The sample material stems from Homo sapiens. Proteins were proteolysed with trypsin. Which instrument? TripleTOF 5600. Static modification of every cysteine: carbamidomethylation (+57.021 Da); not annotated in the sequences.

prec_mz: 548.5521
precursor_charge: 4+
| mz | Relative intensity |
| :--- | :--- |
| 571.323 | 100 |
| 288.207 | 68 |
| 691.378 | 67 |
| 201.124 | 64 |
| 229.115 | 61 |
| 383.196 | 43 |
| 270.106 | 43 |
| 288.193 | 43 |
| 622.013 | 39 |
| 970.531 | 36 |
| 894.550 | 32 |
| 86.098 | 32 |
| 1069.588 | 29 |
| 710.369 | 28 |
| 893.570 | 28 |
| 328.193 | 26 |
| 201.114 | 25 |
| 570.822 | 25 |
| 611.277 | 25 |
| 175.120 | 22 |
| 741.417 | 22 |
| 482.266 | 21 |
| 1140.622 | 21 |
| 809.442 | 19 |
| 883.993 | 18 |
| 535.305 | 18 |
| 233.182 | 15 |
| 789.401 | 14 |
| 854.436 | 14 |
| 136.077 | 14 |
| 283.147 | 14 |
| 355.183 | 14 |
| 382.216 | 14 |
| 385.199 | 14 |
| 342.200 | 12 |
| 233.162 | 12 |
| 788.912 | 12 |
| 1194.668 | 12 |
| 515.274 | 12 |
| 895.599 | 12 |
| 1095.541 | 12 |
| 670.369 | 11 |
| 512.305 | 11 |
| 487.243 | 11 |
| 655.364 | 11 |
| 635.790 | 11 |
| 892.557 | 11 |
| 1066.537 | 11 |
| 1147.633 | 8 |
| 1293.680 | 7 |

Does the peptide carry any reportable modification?
Modifications to report: none.

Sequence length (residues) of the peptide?
Length: 21 residues.

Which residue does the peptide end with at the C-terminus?
Arginine, written R.

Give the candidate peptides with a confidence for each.
DIVPGDIVEIAVGDKVPADIR [99%]

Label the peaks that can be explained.
571.323 y5, 288.207 y2, 201.124 a2, 229.115 b2, 383.196 int PGDI, 622.013 y18(3+), 970.531 y9, 86.098 imm(L/I), 1069.588 y10, 710.369 b7, 328.193 b3, 570.822 y11(2+), 175.120 y1, 741.417 y14(2+), 482.266 b5, 1140.622 y11, 809.442 b8, 883.993 y17(2+), 535.305 y10(2+)

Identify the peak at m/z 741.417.
The peak at m/z 741.417 is y14(2+): the last 14 residues (VEIAVGDKVPADIR), charge 2+.

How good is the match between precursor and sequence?
The expected m/z is 548.5547, making the error -4.7 ppm.